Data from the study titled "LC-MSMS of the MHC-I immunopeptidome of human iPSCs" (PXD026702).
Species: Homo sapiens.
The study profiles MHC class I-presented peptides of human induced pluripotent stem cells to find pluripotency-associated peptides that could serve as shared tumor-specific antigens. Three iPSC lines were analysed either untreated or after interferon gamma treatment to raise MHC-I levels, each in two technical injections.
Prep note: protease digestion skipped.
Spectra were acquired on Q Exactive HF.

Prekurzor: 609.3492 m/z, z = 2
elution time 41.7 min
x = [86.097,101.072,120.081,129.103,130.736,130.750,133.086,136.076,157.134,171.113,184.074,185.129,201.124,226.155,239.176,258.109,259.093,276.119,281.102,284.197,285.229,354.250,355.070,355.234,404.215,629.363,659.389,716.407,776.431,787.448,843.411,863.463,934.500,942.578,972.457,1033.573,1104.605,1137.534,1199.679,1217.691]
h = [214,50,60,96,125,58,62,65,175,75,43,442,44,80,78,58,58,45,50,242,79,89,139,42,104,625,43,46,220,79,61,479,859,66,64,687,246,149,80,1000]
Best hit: LAVASFPKKQE [firm, 99%]
Mods: none; Molecular formula: C56H92N14O16; Theoretical neutral mass: 1216.6816 Da; Precursor error: +1.9 ppm; Explained intensity: 81%; From protein: Cytochrome c oxidase subunit 7A2, mitochondrial (COX7A2, P14406); Location: 73-83; Observed mass: 1216.684 Da; Order taken from the database: P7-K8, Q10-E11
Peaks accounted for:
86.097,imm L/I
101.072,imm Q
120.081,imm F
157.134,a2
171.113,AV internal
185.129,b2
226.155,PK internal
258.109,y2-H2O
259.093,y2-NH3
276.119,y2
284.197,b3
354.250,PKK internal
355.234,b4
404.215,y3
629.363,y5
776.431,y6
863.463,y7
934.500,y8
942.578,b9
1033.573,y9
1104.605,y10
1217.691,precursor